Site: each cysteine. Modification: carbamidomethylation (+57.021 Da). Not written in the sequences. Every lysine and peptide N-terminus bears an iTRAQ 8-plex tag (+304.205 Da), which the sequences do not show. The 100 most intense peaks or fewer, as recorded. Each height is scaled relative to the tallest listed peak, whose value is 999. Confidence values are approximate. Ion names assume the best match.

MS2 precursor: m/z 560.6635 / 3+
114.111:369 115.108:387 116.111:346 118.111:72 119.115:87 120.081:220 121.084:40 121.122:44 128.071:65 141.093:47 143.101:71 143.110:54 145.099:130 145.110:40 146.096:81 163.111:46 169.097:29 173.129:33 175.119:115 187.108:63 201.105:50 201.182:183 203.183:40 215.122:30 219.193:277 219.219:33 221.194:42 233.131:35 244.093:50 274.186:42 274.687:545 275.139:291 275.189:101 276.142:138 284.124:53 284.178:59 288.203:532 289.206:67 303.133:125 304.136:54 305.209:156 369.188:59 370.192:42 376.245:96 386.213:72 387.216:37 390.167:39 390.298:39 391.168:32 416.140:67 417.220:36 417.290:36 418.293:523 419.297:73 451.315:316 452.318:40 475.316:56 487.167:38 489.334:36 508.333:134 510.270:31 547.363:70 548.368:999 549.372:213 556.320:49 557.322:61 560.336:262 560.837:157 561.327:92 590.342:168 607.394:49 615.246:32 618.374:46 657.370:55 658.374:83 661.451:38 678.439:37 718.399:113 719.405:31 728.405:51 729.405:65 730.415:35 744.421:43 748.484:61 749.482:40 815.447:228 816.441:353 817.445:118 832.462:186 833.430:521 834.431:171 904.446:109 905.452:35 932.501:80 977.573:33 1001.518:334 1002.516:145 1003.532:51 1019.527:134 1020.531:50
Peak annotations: 114.111: reporter ion; 115.108: reporter ion; 116.111: reporter ion; 118.111: reporter ion; 119.115: reporter ion; 121.122: reporter ion; 169.097: internal VS-H2O; 187.108: internal VS; 244.093: internal DQ; 274.687: y2^2; 275.189: y2^2 isotope; 305.209: whole tag; 390.298: a1; 416.140: internal GDQD; 418.293: b1; 419.297: b1 isotope; 451.315: y1; 452.318: y1 isotope; 475.316: b2; 548.368: y2; 549.372: y2 isotope; 590.342: b3; 661.451: y3; 718.399: b4; 719.405: b4 isotope; 748.484: y4; 749.482: y4 isotope; 833.430: b5; 834.431: b5 isotope; 932.501: b6; 1001.518: b7-H2O; 1002.516: b7-H2O isotope; 1019.527: b7; 1020.531: b7 isotope
Best match: IGDQDVSLPK
Reliability: confident
Next best: none found
Elemental formula: C60[13C]14H126N18[15N]2O23
Precursor error: -1.7 ppm
Cleavages seen: 9 of 9
From protein: Neurexin-4 (C7M84_022468, A0A423U6L7)
Measured neutral mass: 1678.969 Da

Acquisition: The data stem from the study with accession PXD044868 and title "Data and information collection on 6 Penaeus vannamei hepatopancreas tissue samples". The biological material was derived from Penaeus vannamei. Recorded for this sample: material: hepatopancreas; treatment: white spot syndrome virus infection; time: 12 h post infection. Enzyme used for proteolysis: trypsin. Spectra from Q Exactive HF.